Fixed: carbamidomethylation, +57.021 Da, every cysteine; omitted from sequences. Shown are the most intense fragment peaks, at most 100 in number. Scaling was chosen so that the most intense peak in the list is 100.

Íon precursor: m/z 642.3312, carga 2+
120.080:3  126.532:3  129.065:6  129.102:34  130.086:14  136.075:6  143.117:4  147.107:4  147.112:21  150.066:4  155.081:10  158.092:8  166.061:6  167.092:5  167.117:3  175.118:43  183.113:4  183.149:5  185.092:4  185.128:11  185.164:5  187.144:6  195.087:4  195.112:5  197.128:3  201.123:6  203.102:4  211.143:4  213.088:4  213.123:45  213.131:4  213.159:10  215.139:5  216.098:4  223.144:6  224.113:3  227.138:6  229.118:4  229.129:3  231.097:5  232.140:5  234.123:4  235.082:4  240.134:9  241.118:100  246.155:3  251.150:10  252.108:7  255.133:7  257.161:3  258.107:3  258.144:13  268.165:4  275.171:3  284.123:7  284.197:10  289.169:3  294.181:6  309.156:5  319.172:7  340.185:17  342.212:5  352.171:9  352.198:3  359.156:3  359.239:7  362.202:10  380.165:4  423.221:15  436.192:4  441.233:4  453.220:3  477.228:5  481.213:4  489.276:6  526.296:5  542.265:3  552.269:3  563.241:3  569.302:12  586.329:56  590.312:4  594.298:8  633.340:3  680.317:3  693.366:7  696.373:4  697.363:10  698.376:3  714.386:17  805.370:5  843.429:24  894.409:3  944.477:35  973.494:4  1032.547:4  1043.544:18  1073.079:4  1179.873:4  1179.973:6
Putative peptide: [+26.0157]-VDVTEQPGLSGR
Confidence: 85%
Other possibilities: something else 15%
Modified residues: an acetaldehyde adduct on the N-terminus | Error: -3.0 ppm | Bond coverage: 9 of 11 | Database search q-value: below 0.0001 | Protein's organism: Homo sapiens | Neutral mass: 1282.648 Da | Residues the ladder does not order: V1-D2, G8-L9
Fragment ions:
  175.12 y1 +R
  232.14 y2 +G
  319.17 y3 +S
  489.28 y5 +GL
  586.33 y6 +P
  714.39 y7 +Q
  843.43 y8 +E
  944.48 y9 +T
  1043.54 y10 +V
  241.12 b2 +[+26.0157]-VD
  340.19 b3 +V
  441.23 b4 +T
  158.09 y1-NH3
  569.30 y6-NH3
  696.37 y7-H2O
  697.36 y7-NH3
  423.22 b4-H2O
  552.27 b5-H2O
  680.32 b6-H2O
  213.12 a2
  155.08 int(PG)
  183.11 int(VT-H2O)
  201.12 int(VT)
  203.10 int(TE-CO)
  213.09 int(TE-H2O)
  231.10 int(TE)
  240.13 int(GLS-H2O)
  258.11 int(EQ)
  258.14 int(GLS)
  268.17 int(PGL)
  359.16 int(TEQ)

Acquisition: Sample from Homo sapiens. Recorded for this sample: strain: OCI-AML5; material: cells. The protein sample was treated with trypsin for digestion. Spectra from Q Exactive HF, fragmentation method HCD.